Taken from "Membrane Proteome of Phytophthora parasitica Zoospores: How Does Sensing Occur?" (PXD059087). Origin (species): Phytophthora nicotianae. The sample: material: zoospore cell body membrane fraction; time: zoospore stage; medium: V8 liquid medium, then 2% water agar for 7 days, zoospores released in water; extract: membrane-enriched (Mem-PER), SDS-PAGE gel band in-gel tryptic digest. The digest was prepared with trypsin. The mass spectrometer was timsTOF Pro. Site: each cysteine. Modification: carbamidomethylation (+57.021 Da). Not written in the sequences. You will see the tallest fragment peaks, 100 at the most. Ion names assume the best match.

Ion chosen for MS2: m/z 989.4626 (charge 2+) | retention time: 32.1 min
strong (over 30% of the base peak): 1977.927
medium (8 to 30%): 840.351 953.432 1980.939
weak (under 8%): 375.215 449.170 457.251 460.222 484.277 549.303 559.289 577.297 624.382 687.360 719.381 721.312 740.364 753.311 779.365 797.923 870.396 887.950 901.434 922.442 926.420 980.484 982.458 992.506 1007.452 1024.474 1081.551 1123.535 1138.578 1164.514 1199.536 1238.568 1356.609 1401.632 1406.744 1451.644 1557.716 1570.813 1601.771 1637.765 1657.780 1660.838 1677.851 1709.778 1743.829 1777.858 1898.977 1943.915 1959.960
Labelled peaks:
m/z 753.311: y6
m/z 840.351: y7
m/z 953.432: y8
m/z 1024.474: y9
m/z 1123.535: y10
m/z 1238.568: y11
m/z 1401.632: y12
m/z 1557.716: y14
m/z 779.365: y14²⁺
m/z 1743.829: y16
m/z 577.297: b6
m/z 740.364: b7
m/z 1138.578: b11
m/z 1007.452: y9-NH3
m/z 460.222: b5-H2O
m/z 559.289: b6-H2O
m/z 549.303: a6
m/z 1977.927: p
Possible peptides:
#1 FSSVGVYDVAISANDYDR [99%]
Formula: C87H128N22O31; Mass error: -0.5 ppm; Intensity explained: 67%; Cleavages seen: 9 of 17; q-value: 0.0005